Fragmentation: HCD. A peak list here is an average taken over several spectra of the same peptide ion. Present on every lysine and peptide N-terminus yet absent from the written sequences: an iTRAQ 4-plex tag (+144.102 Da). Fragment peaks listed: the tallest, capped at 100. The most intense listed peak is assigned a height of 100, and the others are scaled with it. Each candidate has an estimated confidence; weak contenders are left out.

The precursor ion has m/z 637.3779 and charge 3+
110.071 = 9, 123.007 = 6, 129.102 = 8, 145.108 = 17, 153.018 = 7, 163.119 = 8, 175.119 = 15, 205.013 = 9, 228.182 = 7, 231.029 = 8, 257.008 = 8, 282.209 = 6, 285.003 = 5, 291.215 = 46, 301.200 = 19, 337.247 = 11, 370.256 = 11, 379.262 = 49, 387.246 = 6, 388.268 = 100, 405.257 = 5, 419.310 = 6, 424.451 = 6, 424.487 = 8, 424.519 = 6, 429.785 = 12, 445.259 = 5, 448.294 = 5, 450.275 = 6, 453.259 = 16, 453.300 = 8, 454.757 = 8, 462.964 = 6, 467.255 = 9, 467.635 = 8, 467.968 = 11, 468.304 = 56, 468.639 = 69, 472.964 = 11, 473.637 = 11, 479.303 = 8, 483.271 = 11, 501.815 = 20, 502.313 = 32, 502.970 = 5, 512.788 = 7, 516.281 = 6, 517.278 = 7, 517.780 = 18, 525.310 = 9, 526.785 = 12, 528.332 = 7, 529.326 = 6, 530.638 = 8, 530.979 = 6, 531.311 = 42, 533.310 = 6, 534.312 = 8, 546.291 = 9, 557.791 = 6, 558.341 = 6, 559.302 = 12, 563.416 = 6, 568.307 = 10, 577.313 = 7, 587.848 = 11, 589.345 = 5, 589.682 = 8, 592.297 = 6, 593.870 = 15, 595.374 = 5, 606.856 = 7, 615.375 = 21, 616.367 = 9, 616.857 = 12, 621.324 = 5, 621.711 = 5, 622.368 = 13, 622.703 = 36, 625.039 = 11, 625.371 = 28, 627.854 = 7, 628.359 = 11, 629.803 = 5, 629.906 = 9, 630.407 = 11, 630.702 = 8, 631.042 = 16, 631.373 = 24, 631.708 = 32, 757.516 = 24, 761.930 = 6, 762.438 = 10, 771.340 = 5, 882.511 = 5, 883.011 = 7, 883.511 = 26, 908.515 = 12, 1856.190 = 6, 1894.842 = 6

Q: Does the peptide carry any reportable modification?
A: No, nothing to report.

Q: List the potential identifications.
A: NKFTEGSTPKPK
Probability: 0.99
Runners-up: n/a

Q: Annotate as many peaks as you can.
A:
- 388.268: y2
- 379.262: y4++
- 291.215: y1
- 631.708: precursor-NH3+++
- 631.373: precursor-H2O+++
- 757.516: y4
- 501.815: y7++
- 517.780: b7-H2O++
- 145.108: cleaved tag
- 429.785: y5++
- 908.515: b5
- 526.785: b7++
- 616.857: y9++
- 483.271: b6++
- 370.256: y2-H2O
- 762.438: b4-NH3
- 568.307: b8-H2O++
- 454.757: b5++
- 577.313: b8++
- 558.341: int STPK
- 761.930: b10++